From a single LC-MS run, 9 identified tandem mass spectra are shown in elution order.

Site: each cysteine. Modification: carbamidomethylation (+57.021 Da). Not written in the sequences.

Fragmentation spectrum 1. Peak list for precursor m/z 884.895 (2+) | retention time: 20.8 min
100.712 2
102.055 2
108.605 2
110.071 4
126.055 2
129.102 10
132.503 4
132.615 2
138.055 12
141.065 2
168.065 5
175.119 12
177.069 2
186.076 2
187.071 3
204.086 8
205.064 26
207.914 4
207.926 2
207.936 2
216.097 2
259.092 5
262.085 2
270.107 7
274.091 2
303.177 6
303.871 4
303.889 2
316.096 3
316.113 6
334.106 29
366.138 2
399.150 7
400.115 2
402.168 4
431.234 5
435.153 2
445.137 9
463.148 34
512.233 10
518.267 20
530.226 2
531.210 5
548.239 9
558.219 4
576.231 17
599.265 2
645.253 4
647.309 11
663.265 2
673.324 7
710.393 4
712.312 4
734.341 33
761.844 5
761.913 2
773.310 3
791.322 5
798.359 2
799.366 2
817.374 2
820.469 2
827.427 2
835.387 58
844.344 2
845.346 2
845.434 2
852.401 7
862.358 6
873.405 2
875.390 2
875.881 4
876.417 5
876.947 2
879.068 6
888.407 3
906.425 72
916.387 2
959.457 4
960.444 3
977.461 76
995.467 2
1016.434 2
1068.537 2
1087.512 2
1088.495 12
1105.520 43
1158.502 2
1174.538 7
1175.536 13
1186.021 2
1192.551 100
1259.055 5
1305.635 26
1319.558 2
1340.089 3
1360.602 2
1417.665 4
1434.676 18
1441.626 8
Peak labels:
102.055,imm E
141.065,b2-CH4SO
175.119,y1
177.069,a2
187.071,int(GE)
205.064,b2
216.097,int(SQ)
259.092,int(EE)
270.107,b3-CH4SO
303.177,y2
316.096,b3-H2O
316.113,int(GEE)
334.106,b3
399.150,b4-CH4SO
431.234,y3
435.153,a4
445.137,b4-H2O
463.148,b4
512.233,b5-CH4SO
518.267,y4
548.239,a5
558.219,b5-H2O
576.231,b5
599.265,b6-CH4SO
645.253,b6-H2O
647.309,y5
663.265,b6
734.341,y6
773.310,b7-H2O
791.322,b7
798.359,b8-CH4SO
799.366,b8-CH4SO M+1
817.374,y7-H2O
835.387,y7
844.344,b8-H2O
845.346,b8-H2O M+1
862.358,b8
875.390,p-H2O 2+
875.881,p-NH3 2+
888.407,y8-H2O
906.425,y8
959.457,y9-H2O
960.444,y9-NH3
977.461,y9
1016.434,b10-H2O
1087.512,y10-H2O
1088.495,y10-NH3
1105.520,y10
1174.538,y11-H2O
1175.536,y11-NH3
1192.551,y11
1305.635,y12
1434.676,y13
Best candidate: M(ox)GEELSQAATSESQQR as its M+1 isotope
Assignment confidence: firm, 99%
Molecular formula: C68H114N22O31S
Order not fixed by the main ion series: M1-G2

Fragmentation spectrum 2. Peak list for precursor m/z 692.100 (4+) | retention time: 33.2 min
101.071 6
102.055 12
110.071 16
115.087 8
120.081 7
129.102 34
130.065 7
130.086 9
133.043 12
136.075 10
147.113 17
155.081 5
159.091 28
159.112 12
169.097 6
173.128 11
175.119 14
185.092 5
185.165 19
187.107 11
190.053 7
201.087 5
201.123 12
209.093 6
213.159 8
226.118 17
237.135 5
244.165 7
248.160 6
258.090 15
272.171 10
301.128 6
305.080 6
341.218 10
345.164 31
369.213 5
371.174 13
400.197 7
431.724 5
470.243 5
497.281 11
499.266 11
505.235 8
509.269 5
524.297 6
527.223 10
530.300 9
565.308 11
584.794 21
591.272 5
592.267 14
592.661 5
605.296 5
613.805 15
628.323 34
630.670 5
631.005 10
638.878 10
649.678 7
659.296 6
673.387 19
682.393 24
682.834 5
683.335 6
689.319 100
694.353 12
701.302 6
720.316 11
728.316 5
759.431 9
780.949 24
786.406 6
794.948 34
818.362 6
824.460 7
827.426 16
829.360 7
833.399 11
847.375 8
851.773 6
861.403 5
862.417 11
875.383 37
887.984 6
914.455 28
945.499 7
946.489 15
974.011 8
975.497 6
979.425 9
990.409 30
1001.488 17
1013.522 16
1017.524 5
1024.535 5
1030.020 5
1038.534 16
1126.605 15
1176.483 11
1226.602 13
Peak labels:
102.055,imm E
159.091,imm W
175.119,y1
226.118,int(PGA)
237.135,b2-NH3
345.164,y7 2+
497.281,b9 2+
505.235,y5
527.223,int(PGAWN(deam))
530.300,b16 3+
592.267,y6
630.670,b18 3+
631.005,b18 3+ M+1
638.878,b12 2+
649.678,b19 3+
673.387,b13-H2O 2+
682.393,b13 2+
689.319,y7
701.302,y14 2+
759.431,b15 2+
794.948,b16 2+
818.362,y8
875.383,y9
887.984,b17 2+
945.499,b18 2+
974.011,b19 2+
990.409,y10
1030.020,b20-NH3 2+
1038.534,b20 2+
1176.483,y11
Best candidate: RPRPGVSKDGLLSPGAWN(deam)GEPSGEGSR as its M+1 isotope
Assignment confidence: good, 90%
Molecular formula: C117H186N38O40
Order not fixed by the main ion series: R1-D9, G10-L12, P14-G15, G23-S26

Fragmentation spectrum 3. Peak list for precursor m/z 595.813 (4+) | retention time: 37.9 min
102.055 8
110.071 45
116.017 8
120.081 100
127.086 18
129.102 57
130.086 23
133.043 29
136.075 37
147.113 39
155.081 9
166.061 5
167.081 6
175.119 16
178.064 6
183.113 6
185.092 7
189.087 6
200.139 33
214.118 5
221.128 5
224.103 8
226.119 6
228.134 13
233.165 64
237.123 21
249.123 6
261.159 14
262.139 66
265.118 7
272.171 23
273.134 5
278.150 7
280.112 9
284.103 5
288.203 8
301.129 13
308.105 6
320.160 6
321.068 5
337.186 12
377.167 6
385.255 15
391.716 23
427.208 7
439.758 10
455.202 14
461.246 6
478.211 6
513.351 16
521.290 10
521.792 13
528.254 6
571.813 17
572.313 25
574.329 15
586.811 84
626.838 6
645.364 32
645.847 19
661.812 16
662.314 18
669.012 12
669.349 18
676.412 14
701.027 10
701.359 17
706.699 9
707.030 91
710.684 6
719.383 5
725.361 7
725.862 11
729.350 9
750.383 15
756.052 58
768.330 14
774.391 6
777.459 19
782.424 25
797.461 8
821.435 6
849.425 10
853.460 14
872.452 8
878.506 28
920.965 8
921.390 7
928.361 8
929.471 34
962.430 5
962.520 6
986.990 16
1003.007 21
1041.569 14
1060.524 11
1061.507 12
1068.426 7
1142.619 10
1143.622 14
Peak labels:
102.055,imm E
120.081,imm F
129.102,y1-H2O
130.086,y1-NH3
147.113,y1
189.087,y3 2+
233.165,a2
261.159,b2
262.139,y2
377.167,y3
478.211,y4
661.812,y11 2+
662.314,y11 2+ M+1
669.012,y17 3+
669.349,y17 3+ M+1
706.699,b18 3+
707.030,y18 3+
719.383,b6
725.862,y12 2+
756.052,y19 3+
774.391,y13 2+
821.435,b14 2+
Best candidate: LFNSTRLPKPSRDELFTDDK as its M+1 isotope
Assignment confidence: firm, 99%
Molecular formula: C105H167N29O34
Order not fixed by the main ion series: S4-R6, P10-E14, L15-F16

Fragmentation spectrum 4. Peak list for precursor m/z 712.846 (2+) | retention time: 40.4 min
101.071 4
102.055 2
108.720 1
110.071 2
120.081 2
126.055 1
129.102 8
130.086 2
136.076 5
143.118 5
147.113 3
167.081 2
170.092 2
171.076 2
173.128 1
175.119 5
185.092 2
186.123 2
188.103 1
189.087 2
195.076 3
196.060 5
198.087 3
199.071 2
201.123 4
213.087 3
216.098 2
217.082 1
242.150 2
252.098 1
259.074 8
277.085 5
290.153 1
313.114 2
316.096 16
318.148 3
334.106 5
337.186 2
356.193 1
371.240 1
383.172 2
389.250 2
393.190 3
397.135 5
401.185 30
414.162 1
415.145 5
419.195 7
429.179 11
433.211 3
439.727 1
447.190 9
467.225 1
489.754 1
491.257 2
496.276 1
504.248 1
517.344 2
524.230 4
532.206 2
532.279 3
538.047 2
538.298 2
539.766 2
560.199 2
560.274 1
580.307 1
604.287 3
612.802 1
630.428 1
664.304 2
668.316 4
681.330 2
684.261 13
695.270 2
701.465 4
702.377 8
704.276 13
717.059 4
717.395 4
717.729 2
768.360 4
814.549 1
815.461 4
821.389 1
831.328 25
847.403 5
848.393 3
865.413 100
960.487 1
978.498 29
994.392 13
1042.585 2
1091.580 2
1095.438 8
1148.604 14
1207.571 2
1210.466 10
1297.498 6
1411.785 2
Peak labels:
102.055,a1
167.081,int(PS-H2O)
175.119,y1
185.092,int(PS)
198.087,int(GGT-H2O)
213.087,b2-CH4SO
216.098,int(GGT)
259.074,b2-H2O
277.085,b2
316.096,b3-H2O
318.148,int(M(ox)GI)
334.106,b3
419.195,a4
429.179,b4-H2O
433.211,y8 2+
447.190,b4
489.754,y9 2+
491.257,y5
496.276,b5-CH4SO
532.279,a5
560.274,b5
664.304,y6-NH3
681.330,y6
768.360,y7
847.403,y8-H2O
848.393,y8-NH3
865.413,y8
960.487,y9-H2O
978.498,y9
1091.580,y10
1148.604,y11
Best candidate: EM(ox)GIIPSW(kyn)GGTTR
Assignment confidence: good, 90%
Molecular formula: C60H97N17O21S
Order not fixed by the main ion series: E1-M2, G9-T12

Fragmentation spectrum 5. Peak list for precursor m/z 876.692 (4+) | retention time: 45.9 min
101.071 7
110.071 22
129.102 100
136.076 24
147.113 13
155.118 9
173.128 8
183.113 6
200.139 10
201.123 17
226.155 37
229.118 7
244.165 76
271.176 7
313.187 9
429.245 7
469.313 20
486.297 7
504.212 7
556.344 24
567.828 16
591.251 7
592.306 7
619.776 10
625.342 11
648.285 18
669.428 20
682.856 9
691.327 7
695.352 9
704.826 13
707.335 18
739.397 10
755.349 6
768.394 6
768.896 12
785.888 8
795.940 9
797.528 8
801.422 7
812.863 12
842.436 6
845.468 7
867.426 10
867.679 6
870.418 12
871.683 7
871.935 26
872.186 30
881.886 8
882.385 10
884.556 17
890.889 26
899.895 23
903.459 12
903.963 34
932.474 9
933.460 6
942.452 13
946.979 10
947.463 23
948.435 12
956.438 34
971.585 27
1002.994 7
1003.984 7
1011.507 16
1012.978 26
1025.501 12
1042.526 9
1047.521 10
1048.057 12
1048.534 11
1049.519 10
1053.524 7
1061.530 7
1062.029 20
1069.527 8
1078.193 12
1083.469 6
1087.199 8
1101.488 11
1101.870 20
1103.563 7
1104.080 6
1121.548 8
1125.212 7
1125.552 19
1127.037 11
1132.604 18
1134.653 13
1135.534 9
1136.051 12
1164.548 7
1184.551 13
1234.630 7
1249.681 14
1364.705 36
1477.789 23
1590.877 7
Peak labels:
110.071,imm H
129.102,y1-H2O
136.076,imm Y
147.113,y1
173.128,int(SL-CO)
183.113,b2-NH3
200.139,b2
201.123,int(SL)
226.155,y2-H2O
229.118,int(LD)
244.165,y2
271.176,b3
313.187,int(SPK)
429.245,b5
469.313,y4
486.297,y9 2+
556.344,y5
567.828,y10 2+
592.306,b6
619.776,b12 2+
625.342,y11 2+
648.285,b13 2+
669.428,y6
682.856,y12 2+
704.826,b14 2+
707.335,b7
739.397,y13 2+
755.349,b15 2+
795.940,y14 2+
797.528,y7
812.863,b16 2+
871.683,p-H2O 4+
871.935,p-NH3 4+
872.186,p-NH3 4+ M+1
884.556,y8
890.889,b18-H2O 2+
899.895,b18 2+
932.474,y26 3+
956.438,b19 2+
971.585,y9
1003.984,b20-H2O 2+
1012.978,b20 2+
1069.527,b21 2+
1083.469,b11-H2O
1101.488,b11
1125.212,y32 3+
1125.552,y32 3+ M+1
1127.037,b22 2+
1132.604,y21 2+
1134.653,y10
1184.551,b23 2+
1249.681,y11
1364.705,y12
1477.789,y13
1590.877,y14
Best candidate: KAASAYDYGSSHGLTDSSLLLDDYSSKLSPKPK as its M+2 isotope
Assignment confidence: firm, 99%
Molecular formula: C154H241N39O54
Order not fixed by the main ion series: S4-A5, Y8-S11, P30-K31

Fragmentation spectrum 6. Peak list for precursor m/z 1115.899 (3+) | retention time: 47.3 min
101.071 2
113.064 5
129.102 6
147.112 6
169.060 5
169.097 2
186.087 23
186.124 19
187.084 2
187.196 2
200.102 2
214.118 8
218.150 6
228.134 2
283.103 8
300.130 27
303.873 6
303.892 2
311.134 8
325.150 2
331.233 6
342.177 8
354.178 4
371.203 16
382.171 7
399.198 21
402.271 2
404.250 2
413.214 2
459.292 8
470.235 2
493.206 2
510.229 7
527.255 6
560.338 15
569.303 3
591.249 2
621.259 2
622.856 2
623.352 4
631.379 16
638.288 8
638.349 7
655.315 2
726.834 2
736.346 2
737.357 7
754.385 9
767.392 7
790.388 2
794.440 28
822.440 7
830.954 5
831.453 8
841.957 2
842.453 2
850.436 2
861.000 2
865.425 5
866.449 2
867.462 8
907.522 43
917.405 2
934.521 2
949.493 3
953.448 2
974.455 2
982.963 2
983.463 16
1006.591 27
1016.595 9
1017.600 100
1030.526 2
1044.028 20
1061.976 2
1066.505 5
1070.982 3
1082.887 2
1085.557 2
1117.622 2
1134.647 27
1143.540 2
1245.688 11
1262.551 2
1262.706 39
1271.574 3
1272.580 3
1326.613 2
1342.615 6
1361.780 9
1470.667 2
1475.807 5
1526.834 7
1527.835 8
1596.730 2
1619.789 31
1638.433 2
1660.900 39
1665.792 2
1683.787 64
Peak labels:
101.071,imm Q
169.060,b2-NH3
186.087,b2
283.103,b3-NH3
300.130,b3
371.203,a4
382.171,b4-NH3
399.198,b4
510.229,b5-NH3
527.255,b5
638.288,b6-NH3
655.315,b6
737.357,b7-NH3
754.385,b7
850.436,b8-NH3
867.462,b8
1030.526,b9
1044.028,y17 2+
Best candidate: GQNVQQVIYATGALAKAVYERMFN(deam)WMVTR
Assignment confidence: good, 90%
Molecular formula: C150H233N41O42S2
Order not fixed by the main ion series: G1-Q2, A10-G12, A13-R29

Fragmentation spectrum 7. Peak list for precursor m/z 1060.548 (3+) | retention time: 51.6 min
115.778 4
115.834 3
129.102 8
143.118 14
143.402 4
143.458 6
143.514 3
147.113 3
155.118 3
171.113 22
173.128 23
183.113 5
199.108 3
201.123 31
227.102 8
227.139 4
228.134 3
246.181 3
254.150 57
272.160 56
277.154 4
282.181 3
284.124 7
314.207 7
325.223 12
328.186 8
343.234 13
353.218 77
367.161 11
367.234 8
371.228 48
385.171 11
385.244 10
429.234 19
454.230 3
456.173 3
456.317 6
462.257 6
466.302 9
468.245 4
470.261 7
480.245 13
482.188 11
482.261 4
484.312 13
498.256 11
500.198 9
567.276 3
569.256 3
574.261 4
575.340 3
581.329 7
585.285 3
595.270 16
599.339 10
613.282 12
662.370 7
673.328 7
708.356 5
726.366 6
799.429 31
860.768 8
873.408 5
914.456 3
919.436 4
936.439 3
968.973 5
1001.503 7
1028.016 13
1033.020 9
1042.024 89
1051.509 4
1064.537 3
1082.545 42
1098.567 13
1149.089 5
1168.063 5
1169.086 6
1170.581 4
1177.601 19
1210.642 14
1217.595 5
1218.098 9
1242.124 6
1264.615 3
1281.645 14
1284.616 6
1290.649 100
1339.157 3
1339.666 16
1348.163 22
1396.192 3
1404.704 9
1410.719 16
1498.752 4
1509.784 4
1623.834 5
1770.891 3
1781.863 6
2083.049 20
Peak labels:
129.102,y1-H2O
143.118,a2
147.113,y1
171.113,b2
173.128,int(VT-CO)
183.113,int(VT-H2O)
199.108,int(PT)
201.123,int(VT)
227.102,int(PE)
246.181,y2
254.150,b3-H2O
272.160,b3
284.124,int(PEG)
314.207,int(TVI)
328.186,int(VID)
343.234,a4
353.218,b4-H2O
371.228,b4
385.171,int(PEGT)
429.234,int(TVID)
456.317,a5
462.257,y4
466.302,b5-H2O
484.312,b5
498.256,int(PEGTI)
574.261,int(PTNFN)
575.340,y5
581.329,b6-H2O
599.339,b6
662.370,y6
673.328,int(PTNFNV)
799.429,y7
914.456,y8
1033.020,y19-H2O 2+
1042.024,y19 2+
1064.537,y10-H2O
1082.545,y10
1098.567,y20 2+
1149.089,y21 2+
1169.086,y22-NH3 2+
1177.601,y22 2+
1210.642,y11
1242.124,y23 2+
1281.645,y24-H2O 2+
1290.649,y24 2+
1339.157,y25-H2O 2+
1339.666,y25-H2O 2+ M+1
1348.163,y25 2+
1396.192,y26-NH3 2+
1404.704,y26 2+
1410.719,y13
1509.784,y14
1623.834,y15
1770.891,y16
2083.049,y19
Best candidate: AVTVIDPEGTIPTNFNVAEKPADHSLSEVK as its M+1 isotope
Assignment confidence: firm, 99%
Molecular formula: C140H224N36O48
Order not fixed by the main ion series: A1-V2, P12-N14, A18-E19, P21-A22, S27-E28

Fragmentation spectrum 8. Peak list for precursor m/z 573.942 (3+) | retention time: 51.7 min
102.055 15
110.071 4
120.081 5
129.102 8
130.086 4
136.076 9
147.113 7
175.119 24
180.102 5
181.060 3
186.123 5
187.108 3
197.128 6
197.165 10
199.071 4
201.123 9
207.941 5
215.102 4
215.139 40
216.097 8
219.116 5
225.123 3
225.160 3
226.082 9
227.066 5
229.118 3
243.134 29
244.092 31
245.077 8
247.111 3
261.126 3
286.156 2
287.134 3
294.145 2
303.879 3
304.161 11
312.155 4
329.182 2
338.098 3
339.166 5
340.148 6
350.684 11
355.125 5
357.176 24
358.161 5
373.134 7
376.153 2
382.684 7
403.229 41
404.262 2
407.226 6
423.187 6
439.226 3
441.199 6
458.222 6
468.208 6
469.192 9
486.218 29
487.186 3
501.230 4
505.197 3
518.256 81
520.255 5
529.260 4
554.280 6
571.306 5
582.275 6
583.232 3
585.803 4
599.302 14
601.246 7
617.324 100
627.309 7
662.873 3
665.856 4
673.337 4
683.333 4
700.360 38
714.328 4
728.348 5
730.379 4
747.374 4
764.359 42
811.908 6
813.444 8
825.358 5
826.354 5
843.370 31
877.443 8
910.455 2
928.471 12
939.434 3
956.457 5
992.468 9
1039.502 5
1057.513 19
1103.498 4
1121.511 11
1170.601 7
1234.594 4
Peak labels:
102.055,imm E
175.119,y1
187.108,int(VD-CO)
201.123,int(DL-CO)
215.102,int(VD)
215.139,a2
216.097,int(Q(deam)N-CO)
219.116,int(M(ox)V-CO)
225.123,b2-H2O
227.066,int(ED-H2O)
229.118,int(DL)
243.134,b2
244.092,int(Q(deam)N)
245.077,int(ED)
247.111,int(M(ox)V)
261.126,int(LM(ox))
287.134,y2-NH3
304.161,y2
329.182,a3
339.166,b3-H2O
340.148,b3-NH3
350.684,y6-CH4SO 2+
355.125,int(Q(deam)NE-H2O)
357.176,b3
358.161,int(IED)
373.134,int(Q(deam)NE)
376.153,int(DLM(ox))
382.684,y6 2+
403.229,y3
407.226,y7-CH4SO 2+
439.226,y7 2+
458.222,a4
468.208,b4-H2O
469.192,b4-NH3
486.218,b4
501.230,y4-NH3
505.197,int(EDLM(ox))
518.256,y4
571.306,a5
582.275,b5-NH3
599.302,b5
617.324,y5
700.360,y6-CH4SO
728.348,b6
764.359,y6
813.444,y7-CH4SO
825.358,b7-H2O
843.370,b7
877.443,y7
928.471,y8-CH4SO
939.434,b8-NH3
956.457,b8
992.468,y8
1057.513,y9-CH4SO
1103.498,b9
1121.511,y9
1170.601,y10-CH4SO
1234.594,y10
Best candidate: LQ(deam)NEIEDLM(ox)VDVER
Assignment confidence: good, 95%
Molecular formula: C71H118N18O29S
Order not fixed by the main ion series: L1-Q2

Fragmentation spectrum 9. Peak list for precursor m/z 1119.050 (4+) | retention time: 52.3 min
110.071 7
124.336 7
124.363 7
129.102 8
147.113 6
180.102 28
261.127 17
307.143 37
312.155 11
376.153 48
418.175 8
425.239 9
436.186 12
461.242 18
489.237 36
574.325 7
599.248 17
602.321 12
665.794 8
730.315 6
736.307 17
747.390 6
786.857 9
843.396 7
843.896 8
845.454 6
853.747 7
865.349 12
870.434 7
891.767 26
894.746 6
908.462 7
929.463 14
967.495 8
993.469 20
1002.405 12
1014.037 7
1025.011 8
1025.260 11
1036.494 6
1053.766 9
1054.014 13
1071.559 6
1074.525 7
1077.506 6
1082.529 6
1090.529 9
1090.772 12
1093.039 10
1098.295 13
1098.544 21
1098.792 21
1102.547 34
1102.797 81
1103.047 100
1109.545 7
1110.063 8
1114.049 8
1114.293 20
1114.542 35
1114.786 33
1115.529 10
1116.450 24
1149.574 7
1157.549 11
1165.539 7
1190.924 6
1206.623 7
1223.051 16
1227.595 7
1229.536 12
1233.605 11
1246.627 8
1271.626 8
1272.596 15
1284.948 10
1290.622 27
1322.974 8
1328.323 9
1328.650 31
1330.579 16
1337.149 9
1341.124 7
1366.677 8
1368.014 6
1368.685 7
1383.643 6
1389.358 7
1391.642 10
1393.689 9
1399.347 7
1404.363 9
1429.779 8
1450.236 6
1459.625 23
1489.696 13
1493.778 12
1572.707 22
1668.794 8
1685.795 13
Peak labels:
110.071,imm H
129.102,y1-H2O
147.113,y1
261.127,b2
307.143,y2
312.155,b3-CH4SO
376.153,b3
418.175,y3-H2O
425.239,b4-CH4SO
436.186,y3
461.242,a4
489.237,b4
574.325,a5
599.248,y4
602.321,b5
665.794,y10 2+
730.315,y11 2+
736.307,y5
747.390,b13 2+
786.857,y12 2+
843.396,y13 2+
843.896,y13 2+ M+1
845.454,b15 2+
853.747,b23 3+
865.349,y6
891.767,b24 3+
929.463,b25 3+
993.469,y25 3+
1002.405,y7
1014.037,b18 2+
1071.559,b19 2+
1102.547,p-CH4SO 4+
1102.797,p-CH4SO 4+ M+1
1103.047,p-CH4SO 4+ M+2
1114.049,p-H2O 4+
1114.293,p-NH3 4+
1114.542,p-NH3 4+ M+1
1114.786,p-NH3 4+ M+2
1116.450,y8
1165.539,y19 2+
1223.051,y20 2+
1229.536,y9
1272.596,y21 2+
1290.622,y33 3+
1328.323,y34 3+
1328.650,y34 3+ M+1
1330.579,y10
1337.149,b24 2+
1341.124,y22 2+
1391.642,y23 2+
1393.689,b25 2+
1404.363,y36 3+
1429.779,b13-CH4SO
1450.236,b26 2+
1459.625,y11
1489.696,y25 2+
1493.778,b13
1572.707,y12
1685.795,y13
Best candidate: IM(ox)DLLGDQVKLNHPVTHVDQSSDNIIIETLNHEHYECK as its M+2 isotope
Assignment confidence: firm, 99%
Molecular formula: C192H304N54O65S2
Order not fixed by the main ion series: I1-M2, G6-H13, P14-V15, Q20-D23

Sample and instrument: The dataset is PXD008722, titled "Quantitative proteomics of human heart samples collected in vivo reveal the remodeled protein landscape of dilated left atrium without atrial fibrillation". The origin of the sample is Homo sapiens. Experimental condition: material: right atrium biopsy; clinical group: mitral valve regurgitation; fraction: 3. Digest: trypsin. Mass spectrometer Q Exactive, fragmentation HCD.